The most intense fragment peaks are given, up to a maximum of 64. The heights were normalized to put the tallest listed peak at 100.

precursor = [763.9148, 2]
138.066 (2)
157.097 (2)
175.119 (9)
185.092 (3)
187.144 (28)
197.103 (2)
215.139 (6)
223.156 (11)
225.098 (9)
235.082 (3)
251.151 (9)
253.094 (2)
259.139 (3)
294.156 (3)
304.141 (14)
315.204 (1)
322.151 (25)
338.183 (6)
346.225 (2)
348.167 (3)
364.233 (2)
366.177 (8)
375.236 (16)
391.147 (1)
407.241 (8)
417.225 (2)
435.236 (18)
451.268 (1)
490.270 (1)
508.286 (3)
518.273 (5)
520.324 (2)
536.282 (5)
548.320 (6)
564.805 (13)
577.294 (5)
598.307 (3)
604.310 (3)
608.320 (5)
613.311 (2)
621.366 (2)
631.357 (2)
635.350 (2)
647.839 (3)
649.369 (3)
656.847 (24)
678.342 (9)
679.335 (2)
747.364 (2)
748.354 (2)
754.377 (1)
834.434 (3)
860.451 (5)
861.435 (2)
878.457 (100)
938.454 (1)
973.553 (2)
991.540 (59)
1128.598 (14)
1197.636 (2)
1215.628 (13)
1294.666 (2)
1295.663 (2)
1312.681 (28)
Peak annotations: 175.119 (y1 +R), 878.457 (y7), 991.540 (y8 +I), 1128.598 (y9 +H), 564.805 (y9(2+)), 1312.681 (y11 +SP), 656.847 (y11(2+)), 215.139 (b2 +IT), 536.282 (b5 +SPH), 649.369 (b6 +I), 860.451 (y7-H2O), 861.435 (y7-NH3), 1294.666 (y11-H2O), 1295.663 (y11-NH3), 647.839 (y11-H2O(2+)), 518.273 (b5-H2O), 631.357 (b6-H2O), 604.310 (b11-NH3(2+)), 187.144 (a2), 508.286 (a5), 157.097 (internal-SP-CO), 185.092 (internal-SP), 223.156 (internal-HI-CO), 251.151 (internal-HI), 304.141 (internal-SPH-H2O), 322.151 (internal-SPH), 435.236 (internal-SPHI)
Plausible peptides: {"ITSPHIQFSRGQR": "tentative", "ITPSHIQFSRGQR": "speculative"}
These differ by one swap of neighbours.

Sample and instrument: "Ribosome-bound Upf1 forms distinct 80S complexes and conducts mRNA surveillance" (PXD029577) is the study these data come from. The specimen is from Saccharomyces cerevisiae. Sample conditions: method: Orbitrap Fusion Lumos, C-terminal FLAG tag dataset. Digested with trypsin.